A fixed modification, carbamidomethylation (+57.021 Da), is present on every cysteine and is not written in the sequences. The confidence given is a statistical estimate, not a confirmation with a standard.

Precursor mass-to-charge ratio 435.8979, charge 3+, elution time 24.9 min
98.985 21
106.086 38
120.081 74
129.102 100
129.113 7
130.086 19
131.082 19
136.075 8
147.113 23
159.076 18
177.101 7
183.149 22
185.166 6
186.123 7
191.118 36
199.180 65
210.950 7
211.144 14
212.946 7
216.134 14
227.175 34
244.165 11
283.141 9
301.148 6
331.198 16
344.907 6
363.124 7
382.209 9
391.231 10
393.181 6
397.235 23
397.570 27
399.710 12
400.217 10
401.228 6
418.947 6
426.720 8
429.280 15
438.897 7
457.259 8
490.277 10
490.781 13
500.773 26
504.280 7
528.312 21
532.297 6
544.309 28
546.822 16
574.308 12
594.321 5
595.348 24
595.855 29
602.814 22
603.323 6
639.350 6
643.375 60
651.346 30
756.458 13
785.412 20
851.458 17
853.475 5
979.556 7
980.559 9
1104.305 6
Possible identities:
- TGFSKEQPNAVK (0.99)
Modified residues: none
Formula: C57H92N16O19
Mass error: -0.5 ppm
Share of listed intensity explained: 35%
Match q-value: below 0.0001
Order not fixed by the main ion series: E6-Q7, N9-V11
Assignments:
m/z 120.081: imm F
m/z 129.102: y1-H2O
m/z 130.086: y1-NH3
m/z 131.082: a2
m/z 147.113: y1
m/z 159.076: b2
m/z 216.134: y4(2+)
m/z 283.141: internal PNA
m/z 382.209: internal PNAV
m/z 457.259: y8(2+)
m/z 500.773: y9(2+)
m/z 528.312: y5
m/z 574.308: y10(2+)
m/z 602.814: y11(2+)
m/z 639.350: y6-NH3
m/z 785.412: y7

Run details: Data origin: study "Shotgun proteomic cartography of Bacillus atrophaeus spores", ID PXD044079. Source organism: Bacillus atrophaeus ATCC 9372. Conditions of this sample: strain: ATCC 9372; material: spores; extract: SDS-PAGE single band, trypsin digest. The protease used was trypsin. The data come from Q Exactive HF.